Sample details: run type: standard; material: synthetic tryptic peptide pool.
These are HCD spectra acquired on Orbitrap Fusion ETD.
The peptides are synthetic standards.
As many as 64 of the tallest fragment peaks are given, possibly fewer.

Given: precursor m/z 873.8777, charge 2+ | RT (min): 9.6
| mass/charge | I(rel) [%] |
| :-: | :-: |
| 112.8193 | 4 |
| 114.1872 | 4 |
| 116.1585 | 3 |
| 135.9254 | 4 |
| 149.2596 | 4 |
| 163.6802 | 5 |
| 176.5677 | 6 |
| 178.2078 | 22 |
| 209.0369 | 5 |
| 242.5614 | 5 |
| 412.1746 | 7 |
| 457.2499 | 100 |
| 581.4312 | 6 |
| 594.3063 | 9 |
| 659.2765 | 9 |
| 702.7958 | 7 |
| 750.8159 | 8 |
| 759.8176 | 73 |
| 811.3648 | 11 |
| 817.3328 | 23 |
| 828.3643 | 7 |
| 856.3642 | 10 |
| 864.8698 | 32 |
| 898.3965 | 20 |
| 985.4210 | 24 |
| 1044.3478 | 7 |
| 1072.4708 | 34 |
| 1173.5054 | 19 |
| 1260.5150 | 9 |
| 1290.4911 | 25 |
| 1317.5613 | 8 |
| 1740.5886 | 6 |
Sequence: LDGGSGSTSSSGC[+57.0215]HPGGAR (99%)
Modified residues: carbamidomethylation on C13
Molecular formula: C66H107N25O29S
Monoisotopic mass: 1745.7387 Da
Mass error: +1.2 ppm
Backbone bonds with an ion: 12 of 18
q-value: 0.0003
Measured neutral mass: 1745.741 Da
Order not shown by the fragments: G12-C13, P15-R19
Explained peaks: 457.2499 [y5]; 594.3063 [y6]; 811.3648 [y8]; 898.3965 [y9]; 985.4210 [y10]; 1072.4708 [y11]; 1173.5054 [y12]; 1260.5150 [y13]; 1317.5613 [y14]; 659.2765 [y14^2]; 702.7958 [y15^2]; 759.8176 [y17^2]; 817.3328 [y18^2]; 1290.4911 [b14]; 750.8159 [y17-H2O^2]; 412.1746 [b5-H2O]; 864.8698 [p-H2O^2]